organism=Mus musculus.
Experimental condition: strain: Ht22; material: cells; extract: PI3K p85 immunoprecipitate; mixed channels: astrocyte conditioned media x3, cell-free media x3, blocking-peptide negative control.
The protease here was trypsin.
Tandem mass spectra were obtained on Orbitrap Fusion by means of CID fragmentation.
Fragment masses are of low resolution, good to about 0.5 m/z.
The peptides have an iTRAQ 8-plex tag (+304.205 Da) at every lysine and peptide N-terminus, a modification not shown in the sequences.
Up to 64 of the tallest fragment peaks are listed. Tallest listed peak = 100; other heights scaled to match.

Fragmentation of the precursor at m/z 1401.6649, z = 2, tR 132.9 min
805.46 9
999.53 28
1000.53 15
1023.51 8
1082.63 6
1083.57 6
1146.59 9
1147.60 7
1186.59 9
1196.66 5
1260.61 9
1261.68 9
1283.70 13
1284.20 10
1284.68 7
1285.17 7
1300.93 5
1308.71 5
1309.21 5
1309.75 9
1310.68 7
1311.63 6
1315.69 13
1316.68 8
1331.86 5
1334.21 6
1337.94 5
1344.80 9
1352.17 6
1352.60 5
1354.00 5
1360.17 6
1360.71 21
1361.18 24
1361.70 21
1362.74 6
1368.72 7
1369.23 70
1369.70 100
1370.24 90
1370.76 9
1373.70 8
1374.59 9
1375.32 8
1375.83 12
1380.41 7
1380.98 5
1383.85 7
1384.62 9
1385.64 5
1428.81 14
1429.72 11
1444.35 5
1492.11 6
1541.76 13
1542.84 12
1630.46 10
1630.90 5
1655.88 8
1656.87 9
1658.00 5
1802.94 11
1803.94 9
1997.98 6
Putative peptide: EQQN(deam)AFYEILNM(ox)PNLN(deam)EEQR 15% / EQQN(deam)AFYEILNM(ox)PNLNEEQ(deam)R 10% / EQQN(deam)AFYEILN(deam)M(ox)PNLNEEQR 10% / EQQN(deam)AFYEILNM(ox)PN(deam)LNEEQR 10%
The doubt is over which residue is modified.
Neutral mass: 2801.315 Da
Ion assignments, assuming the first:
* 1000.53 = y8
* 1147.60 = y9
* 1261.68 = y10
* 1374.59 = y11
* 1997.98 = y16
* 999.53 = y16^2
* 805.46 = b4
* 1023.51 = b6
* 1186.59 = b7
* 1315.69 = b8
* 1428.81 = b9
* 1541.76 = b10
* 1655.88 = b11
* 1802.94 = b12
* 1316.68 = b8 13C
* 1429.72 = b9 13C
* 1542.84 = b10 13C
* 1656.87 = b11 13C
* 1803.94 = b12 13C